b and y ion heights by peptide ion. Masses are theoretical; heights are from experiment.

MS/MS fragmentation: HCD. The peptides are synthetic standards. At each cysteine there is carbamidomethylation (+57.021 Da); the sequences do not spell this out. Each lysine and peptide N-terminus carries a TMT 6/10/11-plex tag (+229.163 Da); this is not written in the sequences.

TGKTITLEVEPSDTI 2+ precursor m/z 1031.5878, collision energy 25
233.150	1	y2
331.218	2	b1
532.261	76	y5
587.384	5	b7^2
651.905	16	b8^2
661.304	11	y6
701.440	25	b9^2
745.497	1	b3
760.372	3	y7
765.961	100	b10^2
814.487	9	b11^2
858.003	10	b12^2
889.415	3	y8
915.517	57	b13^2
959.629	5	b5
966.041	40	b14^2
1002.499	1	y9
1060.677	4	b6
1103.547	1	y10
1173.761	4	b7
1302.803	5	b8
1401.872	10	b9
1530.914	19	b10

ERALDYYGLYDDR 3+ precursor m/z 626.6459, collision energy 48
175.119	100	y1
258.161	32	b2^2
290.146	83	y2
293.679	8	b3^2
341.164	2	y5^2
350.221	5	b4^2
359.213	16	b1
405.173	6	y3
407.735	75	b5^2
489.266	6	b6^2
515.314	6	b2
568.236	6	y4
570.798	4	b7^2
586.351	6	b3
599.309	6	b8^2
681.320	2	y5
699.435	4	b4
738.342	7	y6
814.462	17	b5
901.405	3	y7
977.525	2	b6
1064.468	2	y8
1197.610	2	b8

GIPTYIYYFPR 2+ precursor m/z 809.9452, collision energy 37
175.119	13	y1
272.172	21	y2
287.192	100	b1
400.276	69	b2
419.240	7	y3
497.328	1	b3
582.303	7	y4
598.376	13	b4
610.311	5	y9^2
745.367	9	y5
761.440	38	b5
858.451	7	y6
874.524	33	b6
1021.514	6	y7
1037.587	21	b7
1122.562	7	y8
1200.650	7	b8
1219.615	73	y9
1332.699	4	y10
1347.719	2	b9
1444.771	4	b10

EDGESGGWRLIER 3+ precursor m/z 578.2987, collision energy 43
175.119	100	y1
304.162	16	y2
343.719	2	y5^2
359.213	19	b1
417.246	20	y3
436.759	2	y6^2
465.269	3	y7^2
474.240	39	b2
493.780	4	y8^2
530.330	35	y4
531.261	36	b3
537.296	24	y9^2
601.817	1	y10^2
602.283	23	b9^2
630.328	35	y11^2
658.825	5	b10^2
660.304	32	b4
687.842	9	y12^2
715.367	3	b11^2
747.336	7	b5
779.889	5	b12^2
804.357	8	b6
861.379	16	b7
1047.458	3	b8

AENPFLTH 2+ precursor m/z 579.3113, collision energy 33
156.077	100	y1
257.124	62	y2
301.207	3	b1
370.208	10	y3
430.250	9	b2
544.293	70	b3
614.330	4	y5
641.346	7	b4
788.414	47	b5
901.498	39	b6
1002.546	23	b7

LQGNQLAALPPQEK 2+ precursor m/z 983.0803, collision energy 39
343.254	23	b1
376.276	27	y1
471.313	19	b2
505.318	13	y2
528.334	7	b3
633.377	10	y3
642.377	16	b4
730.430	29	y4
770.436	30	b5
827.482	100	y5
883.520	21	b6
940.567	6	y6
954.557	30	b7
1011.604	3	y7
1025.594	34	b8
1082.641	3	y8
1138.678	14	b9
1195.725	1	y9

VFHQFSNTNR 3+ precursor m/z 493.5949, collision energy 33
175.119	20	y1
289.162	3	y2
307.187	30	b3^2
329.239	38	b1
371.216	74	b4^2
390.210	11	y3
444.750	10	b5^2
476.307	100	b2
502.239	3	y8^2
504.252	20	y4
545.288	3	b7^2
591.284	68	y5
613.366	80	b3
738.353	81	y6
866.411	26	y7

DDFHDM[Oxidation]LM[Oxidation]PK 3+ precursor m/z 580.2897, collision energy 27
237.168	3	y2^2
310.686	3	y3^2
372.679	3	b4^2
376.276	6	y1
430.193	23	b5^2
460.224	25	b2
473.328	100	y2
503.711	35	b6^2
560.253	23	b7^2
607.292	7	b3
620.364	17	y3
633.770	33	b8^2
640.322	10	y8^2
733.448	7	y4
744.351	8	b4
859.378	5	b5
880.483	2	y5

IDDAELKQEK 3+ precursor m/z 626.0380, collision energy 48
343.254	35	b1
376.276	58	y1
458.281	55	b2
495.821	3	y4^2
505.318	27	y2
552.363	5	y5^2
573.308	100	b3
622.369	3	b7^2
633.377	24	y3
644.345	26	b4
652.403	5	y7^2
686.398	2	b8^2
709.916	3	y8^2
773.388	49	b5
886.472	14	b6
990.635	2	y4

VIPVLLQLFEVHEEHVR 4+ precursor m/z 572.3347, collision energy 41
175.119	13	y1
274.187	4	y2
329.239	34	b1
403.699	21	y6^2
411.246	13	y3
442.323	100	b2
453.233	7	y7^2
517.754	3	y8^2
539.375	9	b3
540.289	15	y4
591.289	8	y9^2
638.444	70	b4
647.831	4	y10^2
669.331	25	y5
751.528	35	b5
806.390	34	y6
864.612	3	b6
905.459	16	y7
1034.501	14	y8
1181.570	14	y9
1294.654	4	y10

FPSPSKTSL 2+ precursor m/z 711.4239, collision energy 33
377.239	100	b1
431.266	7	y6^2
474.291	2	b2
474.782	1	y7^2
523.308	11	y8^2
551.837	8	b6^2
561.323	8	b3
602.361	10	b7^2
645.877	9	b8^2
677.440	2	y4
764.472	1	y5
861.524	13	y6
948.556	4	y7
1045.609	57	y8